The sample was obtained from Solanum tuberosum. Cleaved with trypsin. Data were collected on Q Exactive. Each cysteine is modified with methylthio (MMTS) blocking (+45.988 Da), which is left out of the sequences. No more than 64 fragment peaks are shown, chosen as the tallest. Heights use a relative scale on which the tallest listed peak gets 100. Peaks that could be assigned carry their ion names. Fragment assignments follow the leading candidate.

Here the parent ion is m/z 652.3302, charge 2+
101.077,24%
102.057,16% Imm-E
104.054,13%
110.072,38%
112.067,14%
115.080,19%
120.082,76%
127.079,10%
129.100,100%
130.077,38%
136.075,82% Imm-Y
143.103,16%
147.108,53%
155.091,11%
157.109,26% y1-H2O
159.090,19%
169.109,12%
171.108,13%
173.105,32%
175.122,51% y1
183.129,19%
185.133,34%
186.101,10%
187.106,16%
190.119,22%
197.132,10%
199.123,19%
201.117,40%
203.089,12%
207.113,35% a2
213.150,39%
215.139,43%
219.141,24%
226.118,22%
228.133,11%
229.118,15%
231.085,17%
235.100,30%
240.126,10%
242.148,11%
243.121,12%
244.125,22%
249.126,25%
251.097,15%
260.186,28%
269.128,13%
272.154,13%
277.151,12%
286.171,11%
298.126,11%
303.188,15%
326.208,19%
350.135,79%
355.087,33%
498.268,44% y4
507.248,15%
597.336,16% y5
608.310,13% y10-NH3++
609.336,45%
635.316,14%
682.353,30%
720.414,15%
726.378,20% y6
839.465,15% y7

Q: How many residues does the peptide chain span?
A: 11 residues.

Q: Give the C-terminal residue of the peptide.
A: Arginine (R).

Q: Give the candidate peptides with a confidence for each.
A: AYTEIEVPPER
Certainty: almost certain, 99%

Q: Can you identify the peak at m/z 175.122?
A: Ion: y1. m/z: 175.122. Corresponds to the last residue (R), charge 1+.

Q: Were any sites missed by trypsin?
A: None.

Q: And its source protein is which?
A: Transaldolase (KY290_035439, A0ABQ7U7S7), residues 559 to 569 (other genes whose proteins hold it: 1).